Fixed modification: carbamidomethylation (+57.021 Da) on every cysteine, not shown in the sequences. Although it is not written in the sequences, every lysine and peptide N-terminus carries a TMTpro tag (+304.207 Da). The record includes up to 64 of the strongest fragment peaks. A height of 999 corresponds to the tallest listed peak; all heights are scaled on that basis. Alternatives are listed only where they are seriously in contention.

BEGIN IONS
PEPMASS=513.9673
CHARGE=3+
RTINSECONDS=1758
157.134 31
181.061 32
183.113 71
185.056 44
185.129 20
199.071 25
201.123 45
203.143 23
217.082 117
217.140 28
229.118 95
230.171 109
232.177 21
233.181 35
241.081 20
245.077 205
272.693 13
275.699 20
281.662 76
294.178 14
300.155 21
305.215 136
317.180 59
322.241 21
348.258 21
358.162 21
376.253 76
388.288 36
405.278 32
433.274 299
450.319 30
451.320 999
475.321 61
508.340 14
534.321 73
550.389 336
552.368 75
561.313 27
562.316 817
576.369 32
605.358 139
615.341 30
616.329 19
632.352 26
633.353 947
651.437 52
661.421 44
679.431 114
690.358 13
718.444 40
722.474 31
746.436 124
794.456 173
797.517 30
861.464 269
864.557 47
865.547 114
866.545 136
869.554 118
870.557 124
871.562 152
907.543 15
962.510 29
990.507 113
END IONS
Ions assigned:
m/z 451.320: y1
m/z 550.389: y2
m/z 275.699: y2++
m/z 679.431: y3
m/z 794.456: y4
m/z 907.543: y5
m/z 433.274: b1
m/z 562.316: b2
m/z 633.353: b3
m/z 746.436: b4
m/z 861.464: b5
m/z 990.507: b6
m/z 661.421: y3-H2O
m/z 615.341: b3-H2O
m/z 616.329: b3-NH3
m/z 405.278: a1
m/z 534.321: a2
m/z 605.358: a3
m/z 718.444: a4
m/z 962.510: a6
m/z 157.134: int(AI-CO)
m/z 185.129: int(AI)
m/z 201.123: int(ID-CO)
m/z 217.082: int(DE-CO)
m/z 229.118: int(ID)
m/z 245.077: int(DE)
m/z 300.155: int(AID)
m/z 358.162: int(IDE)
m/z 305.215: intact tag
Proposed peptides:
  QEAIDEVK (99%)
Modifications: only the fixed ones; Molecular formula: C55[13C]14H116N12[15N]4O22; Calculated monoisotopic mass: 1538.8801 Da; Precursor error: -0.0 ppm; Matched intensity: 75%; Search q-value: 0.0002; Protein: Rab GTPase-binding effector protein 1 (RABEP1, Q15276); Residues: 100-107; Precursor neutral mass: 1538.880 Da

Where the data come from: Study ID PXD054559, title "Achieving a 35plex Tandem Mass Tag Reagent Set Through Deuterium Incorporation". This one is from Homo sapiens. The sample: material: cells. The digest was prepared with trypsin. The fragmentation method was HCD.